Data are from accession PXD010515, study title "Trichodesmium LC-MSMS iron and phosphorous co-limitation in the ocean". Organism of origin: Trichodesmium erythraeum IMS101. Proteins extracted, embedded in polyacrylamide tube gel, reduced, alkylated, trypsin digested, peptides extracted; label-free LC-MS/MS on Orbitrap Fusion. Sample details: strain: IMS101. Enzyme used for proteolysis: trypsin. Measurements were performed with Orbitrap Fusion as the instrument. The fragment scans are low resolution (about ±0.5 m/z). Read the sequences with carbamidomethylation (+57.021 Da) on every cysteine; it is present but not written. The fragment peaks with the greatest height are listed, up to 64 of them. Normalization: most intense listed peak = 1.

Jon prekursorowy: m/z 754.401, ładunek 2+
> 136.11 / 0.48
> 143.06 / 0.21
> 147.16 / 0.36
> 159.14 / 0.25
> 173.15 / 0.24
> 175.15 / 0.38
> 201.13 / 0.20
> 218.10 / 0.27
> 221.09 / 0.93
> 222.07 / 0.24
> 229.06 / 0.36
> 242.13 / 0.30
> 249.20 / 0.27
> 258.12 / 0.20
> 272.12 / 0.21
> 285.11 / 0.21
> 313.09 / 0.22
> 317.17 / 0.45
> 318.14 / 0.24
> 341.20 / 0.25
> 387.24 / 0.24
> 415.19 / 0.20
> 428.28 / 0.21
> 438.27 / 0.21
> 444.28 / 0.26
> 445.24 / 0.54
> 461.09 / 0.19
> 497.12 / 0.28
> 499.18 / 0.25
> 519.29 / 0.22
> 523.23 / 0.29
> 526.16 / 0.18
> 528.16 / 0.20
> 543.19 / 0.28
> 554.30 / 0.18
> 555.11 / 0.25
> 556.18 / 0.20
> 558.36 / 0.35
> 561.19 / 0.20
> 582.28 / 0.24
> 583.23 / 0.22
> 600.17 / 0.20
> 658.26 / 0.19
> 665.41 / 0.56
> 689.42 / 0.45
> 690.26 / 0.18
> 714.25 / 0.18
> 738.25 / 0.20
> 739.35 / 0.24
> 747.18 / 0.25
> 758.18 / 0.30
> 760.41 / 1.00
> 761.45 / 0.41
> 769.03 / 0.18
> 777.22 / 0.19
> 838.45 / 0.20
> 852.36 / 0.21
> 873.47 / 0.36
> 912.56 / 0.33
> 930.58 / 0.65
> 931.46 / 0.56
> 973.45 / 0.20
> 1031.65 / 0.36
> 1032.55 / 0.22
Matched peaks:
147.16: y1
218.10: y2
317.17: y3
445.24: y4
558.36: y5
689.42: y6
760.41: y7
873.47: y8
930.58: y9
1031.65: y10
249.20: b2
201.13: y2-NH3
428.28: y4-NH3
561.19: b5-NH3
221.09: a2
690.26: y6 iso1
761.45: y7 iso1
1032.55: y10 iso1
Best match: TFNNTGIAMLQVAK
Conf.: 99%
Theoretical neutral mass: 1506.7864 Da
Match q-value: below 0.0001
From protein: Aminoglycoside phosphotransferase domain-containing protein (Tery_0221, Q119W5)
Location: 352-365
Protein's organism: Trichodesmium erythraeum
Neutral mass: 1506.787 Da
Residues the ladder does not order: T1-F2